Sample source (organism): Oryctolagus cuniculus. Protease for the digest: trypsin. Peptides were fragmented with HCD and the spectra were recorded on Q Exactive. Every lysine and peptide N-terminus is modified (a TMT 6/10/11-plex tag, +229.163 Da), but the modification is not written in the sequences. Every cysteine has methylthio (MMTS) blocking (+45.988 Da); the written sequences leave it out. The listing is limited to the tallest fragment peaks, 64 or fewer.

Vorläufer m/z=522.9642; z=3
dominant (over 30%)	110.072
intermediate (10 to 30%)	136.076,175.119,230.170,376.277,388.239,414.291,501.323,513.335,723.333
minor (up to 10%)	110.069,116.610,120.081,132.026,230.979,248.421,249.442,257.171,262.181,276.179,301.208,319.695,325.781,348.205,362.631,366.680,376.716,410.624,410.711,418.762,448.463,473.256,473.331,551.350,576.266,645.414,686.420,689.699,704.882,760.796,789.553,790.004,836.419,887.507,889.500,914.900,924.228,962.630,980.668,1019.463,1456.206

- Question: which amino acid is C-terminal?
  R (arginine).

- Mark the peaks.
  175.12 y1
686.42 y6
301.21 b1
388.24 b2
501.32 b3
319.70 b4++
348.21 b5++
376.72 b6++
473.33 a3
110.07 imm. H
230.17 whole tag

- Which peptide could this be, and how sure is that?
  ASLHGGEPSTIIR (prob. 98%)